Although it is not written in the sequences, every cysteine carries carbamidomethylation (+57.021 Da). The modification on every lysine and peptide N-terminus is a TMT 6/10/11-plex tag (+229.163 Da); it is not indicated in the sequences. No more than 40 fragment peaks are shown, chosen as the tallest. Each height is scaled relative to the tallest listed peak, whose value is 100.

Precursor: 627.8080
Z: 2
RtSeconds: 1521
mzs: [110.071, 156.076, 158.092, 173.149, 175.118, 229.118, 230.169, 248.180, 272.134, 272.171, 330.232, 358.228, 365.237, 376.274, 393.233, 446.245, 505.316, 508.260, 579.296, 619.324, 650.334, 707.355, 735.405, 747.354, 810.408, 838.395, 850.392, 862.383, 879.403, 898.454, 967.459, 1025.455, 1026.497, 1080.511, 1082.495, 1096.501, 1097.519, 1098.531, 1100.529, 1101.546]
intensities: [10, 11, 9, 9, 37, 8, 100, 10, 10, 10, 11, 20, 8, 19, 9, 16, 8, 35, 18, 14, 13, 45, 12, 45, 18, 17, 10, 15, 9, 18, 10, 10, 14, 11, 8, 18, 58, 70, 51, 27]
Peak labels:
230.169: whole tag
707.355: b5
747.354: y7
175.118: y1
508.260: b2
579.296: b3
838.395: b6
862.383: y8
650.334: b4
272.134: y2-NH3
158.092: y1-NH3
393.233: b1
365.237: a1
Peptide: YDAAGMQNR
Probability: 99%
Modifications: only the fixed ones
Elemental formula: C49[13C]4H84N15[15N]O17S
Calculated mass: 1253.6026 Da
Error: -0.9 ppm
Bonds covered: 7 of 8
Source protein: Broad substrate specificity ATP-binding cassette transporter ABCG2 (Abcg2, Q7TMS5)
Protein positions: 418-426
Precursor neutral mass: 1253.601 Da
Order not shown by the fragments: Q7-N8

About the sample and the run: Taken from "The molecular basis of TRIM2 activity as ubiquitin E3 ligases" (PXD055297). Species listed for the study: Homo sapiens and Mus musculus. Lysis, reduction/alkylation, SP3 trypsin digestion, TMT isobaric labelling, pooling, offline high pH reversed-phase fractionation; nanoLC C18 with DDA on Orbitrap Fusion Lumos, positive mode. Experimental condition: method: TMT isobaric labelling, high pH reversed-phase fractionation, nanoLC-MS/MS DDA; fraction: fraction 7. Proteolytic enzyme: trypsin. Fragmented by HCD.